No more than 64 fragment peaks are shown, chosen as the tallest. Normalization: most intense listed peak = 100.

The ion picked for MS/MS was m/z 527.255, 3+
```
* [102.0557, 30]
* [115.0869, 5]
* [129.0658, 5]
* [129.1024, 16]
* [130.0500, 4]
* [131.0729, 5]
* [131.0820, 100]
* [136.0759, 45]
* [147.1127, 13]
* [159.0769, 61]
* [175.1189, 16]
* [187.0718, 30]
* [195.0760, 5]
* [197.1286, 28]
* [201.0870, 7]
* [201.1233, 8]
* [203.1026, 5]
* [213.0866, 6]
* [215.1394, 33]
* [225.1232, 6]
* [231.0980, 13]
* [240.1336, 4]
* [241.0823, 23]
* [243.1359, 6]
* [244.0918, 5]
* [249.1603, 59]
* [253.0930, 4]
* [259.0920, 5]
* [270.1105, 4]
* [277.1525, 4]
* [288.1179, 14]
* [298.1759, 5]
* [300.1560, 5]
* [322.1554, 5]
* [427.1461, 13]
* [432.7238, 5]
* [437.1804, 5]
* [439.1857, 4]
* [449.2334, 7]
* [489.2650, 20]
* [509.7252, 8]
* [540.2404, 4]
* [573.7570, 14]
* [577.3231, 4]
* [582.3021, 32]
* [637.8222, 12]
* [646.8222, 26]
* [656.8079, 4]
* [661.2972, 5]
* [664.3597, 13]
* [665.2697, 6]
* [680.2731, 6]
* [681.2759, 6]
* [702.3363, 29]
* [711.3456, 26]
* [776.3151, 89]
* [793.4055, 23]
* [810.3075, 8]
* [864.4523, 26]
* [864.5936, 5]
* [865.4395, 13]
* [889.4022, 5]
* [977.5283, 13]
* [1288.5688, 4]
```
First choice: SAEEGELAESKSSQK
Match confidence: 0.99
Next best: none found
Modified residues: none
Intensity explained: 59%
Backbone bonds with an ion: 10 of 14
Source protein: 182 kDa tankyrase-1-binding protein (TNKS1BP1, Q9C0C2)
Protein positions: 1666-1680
Organism: Homo sapiens
Neutral mass: 1578.743 Da
Peaks accounted for: 131.08 a_2, 159.08 b_2, 215.14 internal-EL-CO, 582.30 y_11^2, 187.07 internal-EG, 102.06 immonium E, 702.34 y_13-H2O^2, 646.82 y_12^2, 711.35 y_13^2, 864.45 y_8, 793.41 y_7, 241.08 internal-EE-H2O, 489.27 y_9^2, 129.10 y_1-H2O, 288.12 b_3, 977.53 y_9, 664.36 y_6, 147.11 y_1, 231.10 internal-EE-CO, 637.82 y_12-H2O^2, 201.09 internal-AE, 449.23 y_4, 225.12 y_4^2, 243.14 internal-EL, 300.16 internal-GEL, 259.09 internal-EE, 432.72 y_8^2, 577.32 y_5, 270.11 b_3-H2O, 1288.57 b_13-NH3

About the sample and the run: Sample organism: Homo sapiens. Proteomes of microdissected cells from formalin-fixed paraffin-embedded human colorectal normal mucosa, adenoma and cancer were compared. The design supports comparison of disease groups across patients, with several runs per patient sample. Experimental condition: material: colorectal tissue, microdissected cells (FFPE); clinical group: adenoma. The enzyme used for digestion was trypsin. Ions fragmented via HCD.